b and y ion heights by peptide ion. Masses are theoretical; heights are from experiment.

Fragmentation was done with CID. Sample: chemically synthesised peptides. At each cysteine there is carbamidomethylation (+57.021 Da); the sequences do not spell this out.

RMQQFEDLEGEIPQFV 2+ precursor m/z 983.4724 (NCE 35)
[1476.68,999] = b12,[490.27,518] = y4,[924.93,287] = b15²⁺,[1363.59,150] = b11,[1177.53,122] = b9,[603.35,88] = y5,
[851.40,86] = b14²⁺,[918.46,76] = y8,[1048.49,55] = b8,[789.41,50] = y7,[820.38,45] = b6,[935.40,42] = b7,
[787.37,33] = b13²⁺,[589.27,22] = b9²⁺,[544.27,22] = b4,[1234.55,21] = b10,[738.84,18] = b12²⁺,[682.30,18] = b11²⁺,
[1275.61,17] = y11,[1146.57,16] = y10,[732.39,15] = y6,[1031.54,14] = y9,[691.33,11] = b5,[617.78,10] = b10²⁺,
[524.75,8] = b8²⁺,[1701.79,8] = b14,[416.21,7] = b3,[1422.68,7] = y12,[1550.74,5] = y13,[393.21,3] = y3,
[1678.80,3] = y14,[1573.73,2] = b13,[1809.84,2] = y15,[288.15,1] = b2

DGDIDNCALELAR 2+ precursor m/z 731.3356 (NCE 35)
[1061.50,999] = y9,[488.28,739] = y4,[946.48,426] = y8,[672.40,396] = y6,[359.24,365] = y3,[601.37,343] = y5,
[832.43,339] = y7,[974.39,257] = b9,[288.08,245] = b3,[587.80,238] = y10²⁺,[1103.43,203] = b10,[1216.52,146] = b11,
[246.16,140] = y2,[1287.55,140] = b12,[516.19,134] = b5,[673.82,128] = y12²⁺,[401.17,113] = b4,[861.30,102] = b8,
[790.27,94] = b7,[630.24,84] = b6,[1174.59,80] = y10,[645.31,55] = y11²⁺,[1289.62,12] = y11,[531.26,10] = y9²⁺,
[473.74,6] = y8²⁺

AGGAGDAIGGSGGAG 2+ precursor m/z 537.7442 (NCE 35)
[613.29,999] = b8,[462.19,981] = y7,[500.21,628] = b7,[575.28,147] = y8,[928.41,124] = b13,[405.17,97] = y6,
[670.32,82] = b9,[814.37,80] = b11,[429.17,78] = b6,[646.32,71] = y9,[727.34,67] = b10,[348.15,53] = y5,
[818.36,35] = y11,[261.12,33] = y4,[871.39,29] = b12,[761.34,15] = y10,[314.15,14] = b5,[889.40,13] = y12,
[257.12,12] = b4,[186.09,12] = b3,[204.10,7] = y3,[999.45,4] = b14,[946.42,1] = y13

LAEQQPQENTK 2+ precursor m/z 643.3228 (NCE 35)
[716.36,999] = y6,[570.29,395] = b5,[844.42,194] = y7,[551.26,141] = y9²⁺,[972.47,100] = y8,[442.23,92] = b4,
[586.78,68] = y10²⁺,[362.20,66] = y3,[491.25,63] = y4,[924.44,63] = b8,[486.74,44] = y8²⁺,[1101.52,43] = y9,
[795.40,39] = b7,[314.17,36] = b3,[1038.49,30] = b9,[1139.53,26] = b10,[619.30,22] = y5,[248.16,21] = y2,
[358.68,14] = y6²⁺,[422.71,11] = y7²⁺,[667.34,10] = b6,[185.13,10] = b2,[1172.55,4] = y10,[310.16,1] = y5²⁺